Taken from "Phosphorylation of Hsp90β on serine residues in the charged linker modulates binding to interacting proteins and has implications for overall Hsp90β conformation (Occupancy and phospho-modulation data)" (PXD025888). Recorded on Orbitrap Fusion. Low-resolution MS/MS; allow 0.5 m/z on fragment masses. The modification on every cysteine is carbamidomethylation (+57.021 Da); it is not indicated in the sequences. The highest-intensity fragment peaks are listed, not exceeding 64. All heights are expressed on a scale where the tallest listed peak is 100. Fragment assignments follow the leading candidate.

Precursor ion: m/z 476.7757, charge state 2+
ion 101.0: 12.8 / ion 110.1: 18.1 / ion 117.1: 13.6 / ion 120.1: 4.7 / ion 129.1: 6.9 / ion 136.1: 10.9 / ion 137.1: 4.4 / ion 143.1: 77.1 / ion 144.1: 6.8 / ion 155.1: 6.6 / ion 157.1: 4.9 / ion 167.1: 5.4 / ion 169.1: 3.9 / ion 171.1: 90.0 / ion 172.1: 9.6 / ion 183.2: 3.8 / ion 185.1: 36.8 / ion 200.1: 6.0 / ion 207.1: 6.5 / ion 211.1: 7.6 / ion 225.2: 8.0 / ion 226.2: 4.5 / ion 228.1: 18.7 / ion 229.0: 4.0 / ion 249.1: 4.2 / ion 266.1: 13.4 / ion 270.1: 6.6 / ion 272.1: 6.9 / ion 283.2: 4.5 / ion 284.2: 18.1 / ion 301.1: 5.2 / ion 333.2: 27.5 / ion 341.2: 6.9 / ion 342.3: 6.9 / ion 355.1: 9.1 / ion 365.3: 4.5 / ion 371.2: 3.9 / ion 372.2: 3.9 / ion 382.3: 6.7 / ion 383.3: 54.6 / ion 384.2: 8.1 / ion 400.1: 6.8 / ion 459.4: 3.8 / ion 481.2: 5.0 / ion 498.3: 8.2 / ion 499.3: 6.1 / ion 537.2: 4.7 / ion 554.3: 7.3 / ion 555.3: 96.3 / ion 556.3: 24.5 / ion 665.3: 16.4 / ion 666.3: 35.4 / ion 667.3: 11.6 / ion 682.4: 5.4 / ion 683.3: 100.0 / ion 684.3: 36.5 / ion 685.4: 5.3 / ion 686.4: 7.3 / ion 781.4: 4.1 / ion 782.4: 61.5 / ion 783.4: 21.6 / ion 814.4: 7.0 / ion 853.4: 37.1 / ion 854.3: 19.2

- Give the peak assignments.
  143.1 is a2+ | 167.1 is y1-H2O+ | 171.1 is b2+ | 185.1 is y1+ | 266.1 is y2-H2O+ | 270.1 is b3+ | 284.2 is y2+ | 333.2 is y6-H2O++ | 342.3 is y6++ | 365.3 is y3-H2O+ | 383.3 is y3+ | 384.2 is y3+ 13C | 481.2 is y4-NH3+ | 498.3 is y4+ | 537.2 is y5-H2O+ | 555.3 is y5+ | 556.3 is y5+ 13C | 665.3 is y6-H2O+ | 666.3 is y6-NH3+ | 667.3 is y6-NH3+ 13C | 683.3 is y6+ | 684.3 is y6+ 13C | 782.4 is y7+ | 783.4 is y7+ 13C | 853.4 is y8+ | 854.3 is y8+ 13C

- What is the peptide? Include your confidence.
  VAVQGDVVR(+10) (0.99)

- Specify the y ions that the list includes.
  y1, y2, y3, y4, y5, y6, y7 and y8.